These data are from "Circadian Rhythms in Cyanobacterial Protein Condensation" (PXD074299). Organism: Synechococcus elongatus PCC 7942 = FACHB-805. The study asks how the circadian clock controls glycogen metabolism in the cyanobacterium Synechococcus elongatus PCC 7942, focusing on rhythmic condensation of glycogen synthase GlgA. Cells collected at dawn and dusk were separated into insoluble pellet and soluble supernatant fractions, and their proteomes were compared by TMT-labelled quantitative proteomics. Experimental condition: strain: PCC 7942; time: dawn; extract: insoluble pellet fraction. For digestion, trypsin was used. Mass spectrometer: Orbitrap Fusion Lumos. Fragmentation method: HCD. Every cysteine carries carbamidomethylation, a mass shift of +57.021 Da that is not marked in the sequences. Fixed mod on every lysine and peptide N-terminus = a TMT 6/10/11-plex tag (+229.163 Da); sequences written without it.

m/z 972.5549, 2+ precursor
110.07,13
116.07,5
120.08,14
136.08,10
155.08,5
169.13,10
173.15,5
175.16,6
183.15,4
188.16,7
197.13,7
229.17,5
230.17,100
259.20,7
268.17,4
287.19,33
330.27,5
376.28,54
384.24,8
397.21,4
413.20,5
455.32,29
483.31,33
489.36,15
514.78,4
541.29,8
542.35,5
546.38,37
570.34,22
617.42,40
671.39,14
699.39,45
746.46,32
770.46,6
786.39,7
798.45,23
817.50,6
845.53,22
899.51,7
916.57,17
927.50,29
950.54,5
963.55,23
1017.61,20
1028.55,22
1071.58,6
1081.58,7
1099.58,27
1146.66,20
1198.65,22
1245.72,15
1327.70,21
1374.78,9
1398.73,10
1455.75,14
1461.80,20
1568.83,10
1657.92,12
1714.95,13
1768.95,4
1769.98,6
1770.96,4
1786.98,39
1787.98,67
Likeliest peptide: GPVSEVETAVEAGLK [0.99]
PTMs: only the fixed ones | Formula: C80[13C]8H148N18[15N]2O28 | Calculated monoisotopic mass: 1943.0981 Da | Precursor mass error: -1.5 ppm | Cleavages seen: 14 of 14 | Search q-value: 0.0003 | From protein: Carboxysome shell protein CcmK3 (ccmK3, Q31RK3) | Taxon: Synechococcus elongatus
Fragment ions:
110.07,13 (none)
116.07,5 (none)
120.08,14 (none)
136.08,10 (none)
155.08,5 (none)
169.13,10 (internal PV-CO)
173.15,5 (none)
175.16,6 (none)
183.15,4 (none)
188.16,7 (none)
197.13,7 (internal PV)
229.17,5 (none)
230.17,100 (whole tag)
259.20,7 (a1)
268.17,4 (none)
287.19,33 (b1)
330.27,5 (none)
376.28,54 (y1)
384.24,8 (b2)
397.21,4 (none)
413.20,5 (internal PVSE)
455.32,29 (a3)
483.31,33 (b3)
489.36,15 (y2)
514.78,4 (none)
541.29,8 (none)
542.35,5 (a4)
546.38,37 (y3)
570.34,22 (b4)
617.42,40 (y4)
671.39,14 (a5)
699.39,45 (b5)
746.46,32 (y5)
770.46,6 (a6)
786.39,7 (none)
798.45,23 (b6)
817.50,6 (none)
845.53,22 (y6)
899.51,7 (a7)
916.57,17 (y7)
927.50,29 (b7)
950.54,5 (none)
963.55,23 (precursor-H2O++)
1017.61,20 (y8)
1028.55,22 (b8)
1071.58,6 (a9)
1081.58,7 (b9-H2O)
1099.58,27 (b9)
1146.66,20 (y9)
1198.65,22 (b10)
1245.72,15 (y10)
1327.70,21 (b11)
1374.78,9 (y11)
1398.73,10 (b12)
1455.75,14 (b13)
1461.80,20 (y12)
1568.83,10 (b14)
1657.92,12 (y14)
1714.95,13 (none)
1768.95,4 (none)
1769.98,6 (none)
1770.96,4 (none)
1786.98,39 (none)
1787.98,67 (none)